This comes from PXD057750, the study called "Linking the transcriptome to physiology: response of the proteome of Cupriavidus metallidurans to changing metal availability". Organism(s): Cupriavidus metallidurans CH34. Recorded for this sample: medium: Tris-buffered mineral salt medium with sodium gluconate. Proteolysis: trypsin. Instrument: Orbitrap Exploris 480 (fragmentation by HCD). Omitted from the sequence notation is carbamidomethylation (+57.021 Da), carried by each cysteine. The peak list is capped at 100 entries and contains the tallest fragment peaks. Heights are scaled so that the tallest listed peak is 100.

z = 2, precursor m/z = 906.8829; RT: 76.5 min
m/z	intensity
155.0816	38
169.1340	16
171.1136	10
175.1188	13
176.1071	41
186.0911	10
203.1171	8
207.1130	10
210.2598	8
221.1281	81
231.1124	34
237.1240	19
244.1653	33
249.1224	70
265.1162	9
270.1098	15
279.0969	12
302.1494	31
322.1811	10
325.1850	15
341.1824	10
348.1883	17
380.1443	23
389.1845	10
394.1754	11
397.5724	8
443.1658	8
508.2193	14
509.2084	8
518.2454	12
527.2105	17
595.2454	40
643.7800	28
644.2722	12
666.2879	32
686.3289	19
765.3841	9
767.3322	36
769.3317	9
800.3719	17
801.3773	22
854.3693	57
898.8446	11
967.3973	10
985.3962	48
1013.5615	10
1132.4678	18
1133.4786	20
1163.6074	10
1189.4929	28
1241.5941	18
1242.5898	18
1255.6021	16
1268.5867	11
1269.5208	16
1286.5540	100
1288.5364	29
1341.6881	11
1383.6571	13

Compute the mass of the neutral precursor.
(m/z − 1.00728) × 2 = 1811.751 Da.

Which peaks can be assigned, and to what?
348.1883 = y3 +NSK | 508.2193 = y4 +C | 595.2454 = y5 +S | 666.2879 = y6 +A | 767.3322 = y7 +T | 854.3693 = y8 +S | 985.3962 = y9 +M | 1132.4678 = y10 +F | 1189.4929 = y11 +G | 1286.5540 = y12 +P | 643.7800 = y12++ | 249.1224 = b2 +FT | 527.2105 = b4 +YD | 967.3973 = y9-H2O | 1269.5208 = y12-NH3 | 231.1124 = b2-H2O | 394.1754 = b3-H2O | 509.2084 = b4-H2O | 221.1281 = a2 | 155.0816 = int PG | 237.1240 = int TY-CO | 265.1162 = int TY | 270.1098 = int DPG | 279.0969 = int YD | 302.1494 = int PGF | 380.1443 = int TYD | 1133.4786 = y10 13C

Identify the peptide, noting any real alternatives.
FTYDPGFMSTASCNSK (very strong)

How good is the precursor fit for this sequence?
That is an error of +1.0 ppm, since the calculated m/z is 906.8820.

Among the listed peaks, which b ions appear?
b2 and b4.

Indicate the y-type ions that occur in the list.
y3, y4, y5, y6, y7, y8, y9, y10, y11 and y12.

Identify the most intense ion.
The m/z 1286.5540 peak is y12, meaning the last 12 residues (PGFMSTASCNSK), charge 1+.